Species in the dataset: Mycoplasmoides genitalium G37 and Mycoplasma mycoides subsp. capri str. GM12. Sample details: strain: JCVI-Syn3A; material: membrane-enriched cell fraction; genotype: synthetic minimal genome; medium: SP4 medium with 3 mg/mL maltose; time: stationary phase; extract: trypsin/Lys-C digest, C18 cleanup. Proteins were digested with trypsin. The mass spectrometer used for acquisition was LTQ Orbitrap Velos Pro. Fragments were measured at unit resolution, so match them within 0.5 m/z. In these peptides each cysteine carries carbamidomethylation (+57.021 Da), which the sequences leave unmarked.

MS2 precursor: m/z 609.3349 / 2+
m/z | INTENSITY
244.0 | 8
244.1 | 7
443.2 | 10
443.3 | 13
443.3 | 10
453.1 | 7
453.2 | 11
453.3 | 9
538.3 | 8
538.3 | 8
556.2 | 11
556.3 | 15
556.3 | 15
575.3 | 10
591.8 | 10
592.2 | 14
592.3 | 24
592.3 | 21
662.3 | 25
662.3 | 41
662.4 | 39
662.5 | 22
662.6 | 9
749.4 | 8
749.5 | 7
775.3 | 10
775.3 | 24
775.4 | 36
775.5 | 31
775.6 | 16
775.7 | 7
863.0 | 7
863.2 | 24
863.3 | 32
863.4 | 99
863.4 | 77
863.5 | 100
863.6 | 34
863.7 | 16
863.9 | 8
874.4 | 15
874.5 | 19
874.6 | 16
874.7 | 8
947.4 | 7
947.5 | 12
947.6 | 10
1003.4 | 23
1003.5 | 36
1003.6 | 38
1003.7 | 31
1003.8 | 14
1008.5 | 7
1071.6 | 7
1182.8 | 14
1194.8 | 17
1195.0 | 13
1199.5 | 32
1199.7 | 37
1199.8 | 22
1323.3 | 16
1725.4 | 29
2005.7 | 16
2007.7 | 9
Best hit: ITEVLSDAIEK 0.90
Mods: none; Monoisotopic mass: 1216.6551 Da; Error: +0.1 ppm; Explained intensity: 14%; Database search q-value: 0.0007; From protein: ATP synthase subunit b (atpF, Q6MS90); Residues whose order the peaks leave open: I1-T2, D7-E10
Assigned peaks: y6 at 662.3, y9 at 1003.6, y7 at 775.4, y8 at 874.5, b5 at 556.3, b4 at 443.3, y5 at 575.3, b5-H2O at 538.3, b10 at 1071.6